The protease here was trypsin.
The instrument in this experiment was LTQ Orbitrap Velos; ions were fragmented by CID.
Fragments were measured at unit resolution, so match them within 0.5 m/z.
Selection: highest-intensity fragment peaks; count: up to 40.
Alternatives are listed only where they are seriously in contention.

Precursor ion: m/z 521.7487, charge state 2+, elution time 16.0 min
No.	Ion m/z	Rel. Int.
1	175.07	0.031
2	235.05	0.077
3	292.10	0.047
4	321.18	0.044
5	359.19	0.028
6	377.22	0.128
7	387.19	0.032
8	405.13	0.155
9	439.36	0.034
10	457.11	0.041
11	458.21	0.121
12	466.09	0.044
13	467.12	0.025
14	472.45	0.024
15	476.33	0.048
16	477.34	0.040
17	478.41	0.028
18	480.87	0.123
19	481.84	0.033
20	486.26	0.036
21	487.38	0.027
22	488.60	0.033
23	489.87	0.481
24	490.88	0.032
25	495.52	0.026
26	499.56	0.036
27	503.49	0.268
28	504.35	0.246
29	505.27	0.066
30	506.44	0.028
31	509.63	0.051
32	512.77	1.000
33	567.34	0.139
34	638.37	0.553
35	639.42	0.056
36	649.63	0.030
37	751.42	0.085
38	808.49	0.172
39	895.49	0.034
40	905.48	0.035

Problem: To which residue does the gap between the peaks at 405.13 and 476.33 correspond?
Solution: With a residue mass of 71.04, alanine (A) matches the gap of 71.20.

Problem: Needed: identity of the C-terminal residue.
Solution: Lysine, K.

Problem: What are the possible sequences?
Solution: M(ox)SGIATM(ox)TAK (prob. 99%)

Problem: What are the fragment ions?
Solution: 235.05 is b(2), 292.10 is b(3), 377.22 is a(4), 387.19 is b(4)-H2O, 405.13 is b(4), 458.21 is b(5)-H2O, 476.33 is b(5), 512.77 is p-H2O^2, 567.34 is y(5), 638.37 is y(6), 639.42 is y(6) M+1, 751.42 is y(7), 808.49 is y(8), 895.49 is y(9)

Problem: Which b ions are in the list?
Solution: b2, b3, b4 and b5.

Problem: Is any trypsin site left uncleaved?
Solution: No missed cleavages.

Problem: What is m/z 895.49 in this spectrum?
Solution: The signal at m/z 895.49 corresponds to y(9), namely the last 9 residues (SGIATMTAK), charge 1+.

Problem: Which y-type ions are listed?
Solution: y5, y6, y7, y8 and y9.